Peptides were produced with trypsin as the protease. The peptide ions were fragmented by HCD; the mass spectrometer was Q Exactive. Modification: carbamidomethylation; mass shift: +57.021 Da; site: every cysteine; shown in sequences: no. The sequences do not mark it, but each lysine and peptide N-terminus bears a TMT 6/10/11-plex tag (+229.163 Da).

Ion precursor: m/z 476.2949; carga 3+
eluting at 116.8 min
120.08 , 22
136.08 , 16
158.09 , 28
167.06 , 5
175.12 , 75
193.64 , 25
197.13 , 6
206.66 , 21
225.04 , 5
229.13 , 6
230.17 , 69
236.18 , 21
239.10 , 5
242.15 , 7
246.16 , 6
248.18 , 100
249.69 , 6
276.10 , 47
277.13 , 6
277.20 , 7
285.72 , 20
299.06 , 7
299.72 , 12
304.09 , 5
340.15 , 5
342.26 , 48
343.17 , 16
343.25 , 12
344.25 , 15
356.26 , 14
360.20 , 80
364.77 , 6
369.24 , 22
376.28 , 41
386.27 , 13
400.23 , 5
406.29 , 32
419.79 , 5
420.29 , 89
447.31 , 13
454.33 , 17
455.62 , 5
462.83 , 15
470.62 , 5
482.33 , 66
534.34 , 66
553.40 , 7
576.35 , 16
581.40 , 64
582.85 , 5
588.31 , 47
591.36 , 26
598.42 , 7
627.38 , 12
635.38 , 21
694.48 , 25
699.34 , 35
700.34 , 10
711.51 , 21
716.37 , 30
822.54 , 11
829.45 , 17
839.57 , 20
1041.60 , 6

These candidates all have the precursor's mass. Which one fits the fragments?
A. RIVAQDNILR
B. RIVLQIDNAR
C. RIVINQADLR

Option B. In terms of matched b and y ions, the counts are 7 for A, 17 for B and 10 for C.

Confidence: secure
Peak identities: b(5)^2 (420.29); y(3) (360.20); y(1) (175.12); cleaved tag (230.17); b(2)-NH3 (482.33); b(7)^2 (534.34); b(3)-NH3 (581.40); y(5) (588.31); y(6)-NH3 (699.34); y(6) (716.37); y(1)-NH3 (158.09); b(8)^2 (591.36); b(1)^2 (193.64); b(4)-NH3 (694.48); b(4) (711.51); b(5) (839.57); y(7) (829.45); y(3)-NH3 (343.17); b(4)^2 (356.26); b(1) (386.27); b(3)^2 (299.72); b(5)-NH3 (822.54); b(3) (598.42); internal-LQ (242.15); y(2)-NH3 (229.13); y(9) (1041.60); y(2) (246.16); b(8)-NH3^2 (582.85); p-NH3^3 (470.62)